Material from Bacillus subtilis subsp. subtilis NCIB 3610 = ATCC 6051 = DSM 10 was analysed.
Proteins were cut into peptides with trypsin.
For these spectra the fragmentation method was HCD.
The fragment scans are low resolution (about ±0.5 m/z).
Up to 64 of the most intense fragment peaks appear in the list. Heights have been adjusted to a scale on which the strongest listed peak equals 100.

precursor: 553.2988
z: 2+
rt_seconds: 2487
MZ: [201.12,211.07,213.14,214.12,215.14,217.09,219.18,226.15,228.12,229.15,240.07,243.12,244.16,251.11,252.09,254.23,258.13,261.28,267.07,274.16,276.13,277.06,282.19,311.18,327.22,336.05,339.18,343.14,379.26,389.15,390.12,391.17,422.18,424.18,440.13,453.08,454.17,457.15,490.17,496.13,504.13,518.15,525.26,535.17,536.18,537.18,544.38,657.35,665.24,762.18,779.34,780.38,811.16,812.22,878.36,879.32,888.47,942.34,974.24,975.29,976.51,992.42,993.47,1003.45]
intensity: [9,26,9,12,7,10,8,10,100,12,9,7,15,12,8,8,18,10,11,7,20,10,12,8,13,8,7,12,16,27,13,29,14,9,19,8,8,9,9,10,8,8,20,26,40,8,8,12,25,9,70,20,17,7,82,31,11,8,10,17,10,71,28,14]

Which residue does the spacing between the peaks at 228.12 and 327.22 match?
The gap is 99.10, which matches valine (V), residue mass 99.07.

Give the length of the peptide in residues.
The peptide is 9 residues long.

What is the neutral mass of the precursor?
1104.583 Da, i.e. (m/z − 1.00728) × 2.

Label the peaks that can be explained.
276.13 y2 +EK
389.15 y3 +L
536.18 y4 +F
665.24 y5 +E
779.34 y6 +N
878.36 y7 +V
992.42 y8 +N
228.12 b2 +IN
327.22 b3 +V
518.15 y4-H2O
211.07 b2-NH3
424.18 b4-NH3
942.34 b8-NH3
544.38 p-H2O^2+
537.18 y4 M+1
780.38 y6 M+1
879.32 y7 M+1
993.47 y8 M+1

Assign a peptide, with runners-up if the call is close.
INVNEFLEK 99%

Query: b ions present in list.
b2 and b3.

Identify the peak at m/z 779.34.
The signal at m/z 779.34 is annotated y6: the last 6 residues (NEFLEK), charge 1+.